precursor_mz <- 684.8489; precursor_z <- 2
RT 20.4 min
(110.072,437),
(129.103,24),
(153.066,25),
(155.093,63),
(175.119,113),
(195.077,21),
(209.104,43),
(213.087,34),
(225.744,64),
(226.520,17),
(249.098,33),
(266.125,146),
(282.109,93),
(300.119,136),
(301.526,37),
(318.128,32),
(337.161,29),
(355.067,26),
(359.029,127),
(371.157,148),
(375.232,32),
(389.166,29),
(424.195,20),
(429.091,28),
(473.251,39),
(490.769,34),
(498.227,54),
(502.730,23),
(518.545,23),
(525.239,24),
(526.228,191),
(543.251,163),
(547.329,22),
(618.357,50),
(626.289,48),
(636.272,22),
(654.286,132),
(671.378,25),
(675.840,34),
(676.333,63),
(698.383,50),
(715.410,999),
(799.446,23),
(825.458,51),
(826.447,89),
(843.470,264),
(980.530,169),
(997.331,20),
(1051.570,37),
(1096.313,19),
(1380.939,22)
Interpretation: [Acetyl]-STSAHQPATATVR
Estimated probability: 0.99
Alternatives: none
PTMs: acetylation on the N-terminus
Chemical formula: C56H93N19O21
Calculated mass: 1367.6793 Da
Precursor mass error: +2.9 ppm
Intensity explained: 77%
Order not shown by the fragments: S1-S3, A8-A10, T11-V12
Peak labels: 175.119 -> y1 +R; 375.232 -> y3 +TV; 618.357 -> y6 +ATA; 715.410 -> y7 +P; 843.470 -> y8 +Q; 980.530 -> y9 +H; 490.769 -> y9++; 1051.570 -> y10 +A; 318.128 -> b3 +[Acetyl]-STS; 389.166 -> b4 +A; 526.228 -> b5 +H; 654.286 -> b6 +Q; 698.383 -> y7-NH3; 825.458 -> y8-H2O; 826.447 -> y8-NH3; 213.087 -> b2-H2O; 300.119 -> b3-H2O; 371.157 -> b4-H2O; 636.272 -> b6-H2O; 626.289 -> a6; 675.840 -> prec-H2O++; 676.333 -> prec-NH3++; 209.104 -> internal AH; 266.125 -> internal HQ; 337.161 -> internal AHQ; 424.195 -> internal SAHQ; 110.072 -> imm. H

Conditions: Sample organism: Streptomyces peucetius subsp. caesius. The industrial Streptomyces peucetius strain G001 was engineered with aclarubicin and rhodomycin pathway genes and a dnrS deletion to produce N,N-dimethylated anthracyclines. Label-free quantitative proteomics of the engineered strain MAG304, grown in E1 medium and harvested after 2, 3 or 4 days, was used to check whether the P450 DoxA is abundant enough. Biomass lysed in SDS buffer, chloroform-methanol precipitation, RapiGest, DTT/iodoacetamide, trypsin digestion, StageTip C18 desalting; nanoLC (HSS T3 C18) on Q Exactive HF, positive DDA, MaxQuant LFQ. Protein cleavage by trypsin. Instrument used: Q Exactive HF. Fragmentation used: HCD.